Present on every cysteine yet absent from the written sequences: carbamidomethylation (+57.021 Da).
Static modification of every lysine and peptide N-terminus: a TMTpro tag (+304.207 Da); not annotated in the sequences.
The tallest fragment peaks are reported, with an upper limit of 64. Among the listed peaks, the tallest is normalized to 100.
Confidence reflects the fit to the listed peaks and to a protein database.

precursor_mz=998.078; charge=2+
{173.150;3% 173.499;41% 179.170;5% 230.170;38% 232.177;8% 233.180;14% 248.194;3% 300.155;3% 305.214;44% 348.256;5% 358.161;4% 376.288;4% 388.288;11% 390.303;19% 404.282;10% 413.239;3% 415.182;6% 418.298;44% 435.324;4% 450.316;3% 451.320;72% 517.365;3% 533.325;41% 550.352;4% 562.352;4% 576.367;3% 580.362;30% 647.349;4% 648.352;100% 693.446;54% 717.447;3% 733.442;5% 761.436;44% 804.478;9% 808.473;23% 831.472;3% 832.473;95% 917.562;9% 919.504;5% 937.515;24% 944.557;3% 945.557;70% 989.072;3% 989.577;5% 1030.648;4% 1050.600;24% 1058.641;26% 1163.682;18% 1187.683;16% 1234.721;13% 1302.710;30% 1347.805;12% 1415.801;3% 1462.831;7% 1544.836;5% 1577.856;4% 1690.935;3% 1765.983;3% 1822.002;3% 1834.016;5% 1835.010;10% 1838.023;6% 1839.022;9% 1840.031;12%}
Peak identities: int. DLA (300.155); cleaved tag (305.214); int. LED (358.161); a1 (390.303); int. DLAL (413.239); int. DDLA (415.182); b1 (418.298); y1 (451.320); b2 (533.325); y2-H2O (562.352); y2 (580.362); b3 (648.352); y3 (693.446); a4 (733.442); b4 (761.436); a5 (804.478); y4 (808.473); b5 (832.473); a6 (917.562); y5-H2O (919.504); y5 (937.515); b6 (945.557); precursor-H2O^2 (989.072); precursor-H2O^2 13C (989.577); a7 (1030.648); y6 (1050.600); b7 (1058.641); y7 (1163.682); b8 (1187.683); y8 (1234.721); b9 (1302.710); y9 (1347.805); b10 (1415.801); y10 (1462.831); b11 (1544.836); y11 (1577.856)
Matches:
1. LDDLALLEDLEK - secure, 99%
Calculated mass: 1994.1433 Da
Explained intensity: 80%
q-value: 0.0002
Measured neutral mass: 1994.141 Da

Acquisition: The biological material was derived from Rattus norvegicus. Proteins were subjected to digestion with trypsin. Run on Orbitrap Fusion, fragmented with HCD.